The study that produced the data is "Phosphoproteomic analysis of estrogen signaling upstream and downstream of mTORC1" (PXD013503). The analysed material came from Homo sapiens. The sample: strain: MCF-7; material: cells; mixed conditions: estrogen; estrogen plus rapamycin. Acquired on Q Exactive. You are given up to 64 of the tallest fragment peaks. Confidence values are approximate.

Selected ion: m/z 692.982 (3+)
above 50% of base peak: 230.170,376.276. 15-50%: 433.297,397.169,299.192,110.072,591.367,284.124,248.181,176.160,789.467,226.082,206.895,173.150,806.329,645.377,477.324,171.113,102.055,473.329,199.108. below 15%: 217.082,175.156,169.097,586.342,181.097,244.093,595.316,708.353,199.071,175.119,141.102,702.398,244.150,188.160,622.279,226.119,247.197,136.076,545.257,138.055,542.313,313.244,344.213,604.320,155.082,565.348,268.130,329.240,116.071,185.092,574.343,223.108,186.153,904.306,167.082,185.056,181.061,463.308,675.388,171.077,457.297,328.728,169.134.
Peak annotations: whole tag 230.170, y1 376.276, b1 397.169, y3 591.367, int DPA 284.124, y5 789.467, b5-H3PO4 806.329, y2 477.324, b3 622.279, y3-NH3 574.343, b5 904.306, y4-NH3 675.388
First choice: [+229.1629]-S[+79.9663]PQS[+79.9663]DPADTPTNTK[+229.1629] [95%]
Modifications: a TMT 6/10/11-plex tag on the N-terminus, phosphorylation on S1, phosphorylation on S4 and a TMT 6/10/11-plex tag on K14
Molecular formula: C75[13C]8H137N19[15N]2O36P2
Bond coverage: 7 of 13
Organism: Homo sapiens
Observed mass: 2075.924 Da